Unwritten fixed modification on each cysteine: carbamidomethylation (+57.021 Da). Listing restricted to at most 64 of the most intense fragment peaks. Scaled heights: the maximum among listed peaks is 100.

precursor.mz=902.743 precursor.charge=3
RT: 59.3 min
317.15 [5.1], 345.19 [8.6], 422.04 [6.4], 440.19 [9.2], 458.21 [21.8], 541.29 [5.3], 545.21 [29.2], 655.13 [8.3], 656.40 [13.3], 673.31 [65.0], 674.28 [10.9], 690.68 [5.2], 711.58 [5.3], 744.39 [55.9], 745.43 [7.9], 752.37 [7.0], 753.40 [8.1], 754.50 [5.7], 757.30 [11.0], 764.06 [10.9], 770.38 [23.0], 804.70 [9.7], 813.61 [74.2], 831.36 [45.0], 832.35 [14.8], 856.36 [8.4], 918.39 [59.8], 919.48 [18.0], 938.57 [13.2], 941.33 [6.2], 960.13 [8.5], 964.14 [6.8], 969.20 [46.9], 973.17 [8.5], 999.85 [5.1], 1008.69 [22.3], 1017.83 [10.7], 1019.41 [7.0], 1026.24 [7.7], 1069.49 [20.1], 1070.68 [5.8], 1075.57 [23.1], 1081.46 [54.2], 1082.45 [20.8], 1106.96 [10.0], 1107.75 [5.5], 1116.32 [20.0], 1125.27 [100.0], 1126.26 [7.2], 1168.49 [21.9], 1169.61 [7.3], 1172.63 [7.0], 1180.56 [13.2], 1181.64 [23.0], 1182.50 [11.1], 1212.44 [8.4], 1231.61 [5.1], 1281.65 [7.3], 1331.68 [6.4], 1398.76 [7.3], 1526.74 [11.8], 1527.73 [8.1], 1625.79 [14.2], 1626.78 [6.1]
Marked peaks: 545.21 is y5+, 673.31 is y6+ +Q, 744.39 is y7+ +A, 831.36 is y8+ +S, 918.39 is y9+ +S, 1081.46 is y10+ +Y, 541.29 is y10++, 1180.56 is y11+ +V, 856.36 is y15++, 969.20 is y17++ +PE, 1026.24 is y18++ +N, 1125.27 is y20++ +PT, 1181.64 is y21++ +L, 345.19 is b4+, 458.21 is b5+ +L, 656.40 is b7+ +PT, 770.38 is b8+ +N, 1212.44 is b12+, 1398.76 is b13+ +W, 1526.74 is b14+ +Q, 764.06 is b14++, 1625.79 is b15+ +V, 813.61 is b15++, 938.57 is b17++ +YS, 960.13 is y17-H2O++, 1172.63 is y21-H2O++, 440.19 is b5-H2O+, 752.37 is b8-H2O+, 753.40 is b8-NH3+, 973.17 is b18-H2O++, 1008.69 is b19-H2O++, 317.15 is a4+, 674.28 is y6+ isotope, 745.43 is y7+ isotope, 832.35 is y8+ isotope, 919.48 is y9+ isotope, 1082.45 is y10+ isotope, 1527.73 is b14+ isotope, 1626.78 is b15+ isotope
Call: STGVLPTNPEESWQVYSSAQD(-h2o)SEGR, 0.35 or STGVLPTNPEESWQVYSSAQDSE(-h2o)GR, 0.30 or STGVLPTNPEESWQVYSSAQDS(-h2o)EGR, 0.20
The site of the modification is ambiguous.
Neutral mass: 2705.207 Da

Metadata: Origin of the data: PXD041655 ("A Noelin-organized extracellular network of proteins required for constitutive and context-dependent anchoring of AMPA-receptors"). Organisms in this study: Mus musculus and Rattus norvegicus. Experimental condition: method: Orbitrap Elite, nanoLC-MS/MS, CID top-10, positive; genotype: wild type; treatment: affinity purification with anti-His-tag antibody. The peptides come from proteins digested with trypsin. Fragmentation method: CID. Fragment m/z values are accurate only to about 0.5.